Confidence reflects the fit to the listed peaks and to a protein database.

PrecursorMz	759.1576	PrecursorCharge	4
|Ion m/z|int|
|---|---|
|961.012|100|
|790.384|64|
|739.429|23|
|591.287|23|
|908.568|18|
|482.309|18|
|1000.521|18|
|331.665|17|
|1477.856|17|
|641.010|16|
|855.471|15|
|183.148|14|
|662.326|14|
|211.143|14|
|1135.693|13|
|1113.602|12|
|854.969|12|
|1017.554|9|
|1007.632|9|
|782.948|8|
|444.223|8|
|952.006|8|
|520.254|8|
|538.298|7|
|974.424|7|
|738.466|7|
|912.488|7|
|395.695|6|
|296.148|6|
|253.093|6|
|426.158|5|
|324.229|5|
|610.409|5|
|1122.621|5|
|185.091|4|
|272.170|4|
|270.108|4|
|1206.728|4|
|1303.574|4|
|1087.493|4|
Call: HDPGLAAQPLLPDGSSPSSAGAVGLQKPLPR
Match probability: 0.99
Modifications: none; Theoretical neutral mass: 3032.6043 Da; Precursor mass error: -1.0 ppm; Bonds covered: 20 of 30; Protein's organism: Toxoplasma gondii; Observed mass: 3032.601 Da
Peak labels: y2 at 272.170, y4 at 482.309, y5 at 610.409, y6 at 738.466, y8 at 908.568, y9 at 1007.632, y11 at 1135.693, y12 at 1206.728, y15 at 1477.856, y15^2+ at 739.429, y16^2+ at 782.948, y18^2+ at 854.969, y19^2+ at 912.488, y20^2+ at 961.012, y20^3+ at 641.010, y21^2+ at 1017.554, y23^2+ at 1122.621, b2 at 253.093, b5 at 520.254, b6 at 591.287, b6^2+ at 296.148, b7 at 662.326, b7^2+ at 331.665, b8 at 790.384, b8^2+ at 395.695, b9^2+ at 444.223, b10 at 1000.521, b11 at 1113.602, y20-H2O^2+ at 952.006, internal PL-CO at 183.148, internal SP at 185.091, internal PL at 211.143, internal DPG at 270.108, internal PLL at 324.229, internal PGLAAQ at 538.298, y18^2+ 13C at 855.471

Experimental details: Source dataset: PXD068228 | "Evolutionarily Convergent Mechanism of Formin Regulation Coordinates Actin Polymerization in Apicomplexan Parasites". Sample organism: Toxoplasma gondii ME49. Sample details: strain: ME49; extract: in-gel tryptic digest. The protease used was trypsin. The measurements were made on Orbitrap Eclipse.